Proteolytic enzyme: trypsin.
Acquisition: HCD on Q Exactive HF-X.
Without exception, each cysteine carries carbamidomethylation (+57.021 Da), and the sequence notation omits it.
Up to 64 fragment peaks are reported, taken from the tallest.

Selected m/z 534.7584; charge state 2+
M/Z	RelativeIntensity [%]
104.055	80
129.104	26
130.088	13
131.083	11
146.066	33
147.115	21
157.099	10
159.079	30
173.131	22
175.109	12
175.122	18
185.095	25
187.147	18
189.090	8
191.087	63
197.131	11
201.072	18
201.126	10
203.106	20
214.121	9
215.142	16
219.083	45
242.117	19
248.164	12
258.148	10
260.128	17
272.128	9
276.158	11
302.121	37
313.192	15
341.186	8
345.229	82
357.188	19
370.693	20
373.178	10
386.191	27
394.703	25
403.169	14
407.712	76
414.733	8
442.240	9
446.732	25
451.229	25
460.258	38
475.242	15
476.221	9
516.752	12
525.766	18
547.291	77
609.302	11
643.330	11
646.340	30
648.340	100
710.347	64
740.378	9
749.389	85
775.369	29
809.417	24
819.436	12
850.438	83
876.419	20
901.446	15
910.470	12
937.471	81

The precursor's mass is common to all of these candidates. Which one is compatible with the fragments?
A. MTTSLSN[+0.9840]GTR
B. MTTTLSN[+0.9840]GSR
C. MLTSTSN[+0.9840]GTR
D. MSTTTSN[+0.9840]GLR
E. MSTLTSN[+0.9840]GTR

Candidate D: MSTTTSN[+0.9840]GLR.

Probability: 0.99
Marked peaks: {"y6": 648.340, "y7": 749.389, "y8": 850.438, "y3": 345.229, "y9": 937.471, "Imm-M": 104.055, "y5": 547.291, "a2": 191.087, "b2": 219.083, "y4": 460.258, "b3-H2O": 302.121, "internal-TT-H2O": 185.095, "internal-TT": 203.106, "y1": 175.122, "b2-H2O": 201.072, "b4-H2O": 403.169, "internal-TT-CO": 175.109, "internal-SN[+0.9840]GL": 373.178, "internal-ST": 189.090}